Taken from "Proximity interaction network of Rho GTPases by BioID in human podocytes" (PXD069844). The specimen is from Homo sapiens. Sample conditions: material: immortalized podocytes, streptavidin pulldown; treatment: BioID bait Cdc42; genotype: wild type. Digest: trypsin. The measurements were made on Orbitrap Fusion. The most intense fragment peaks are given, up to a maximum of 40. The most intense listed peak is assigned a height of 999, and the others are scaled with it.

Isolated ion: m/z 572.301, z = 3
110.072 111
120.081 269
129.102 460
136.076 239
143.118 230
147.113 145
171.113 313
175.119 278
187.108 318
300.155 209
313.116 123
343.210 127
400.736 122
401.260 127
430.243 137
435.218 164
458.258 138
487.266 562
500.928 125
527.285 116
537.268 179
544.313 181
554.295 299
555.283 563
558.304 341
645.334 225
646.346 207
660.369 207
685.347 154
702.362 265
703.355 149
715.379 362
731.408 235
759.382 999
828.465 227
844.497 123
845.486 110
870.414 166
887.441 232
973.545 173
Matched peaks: y1 at 175.12; y3 at 343.21; y4 at 430.24; y5 at 487.27; y6 at 558.30; y7 at 645.33; y8 at 702.36; y9 at 759.38; y10 at 887.44; b7 at 715.38; b8 at 828.47; y10-NH3 at 870.41; y10-H2O++ at 435.22; b11-NH3++ at 527.29; internal GL-CO at 143.12; internal GL at 171.11; imm(F) at 120.08
Call: VK(+58.01)AFGPGLQGGSAGSPAR [65%]
Precursor neutral mass: 1713.881 Da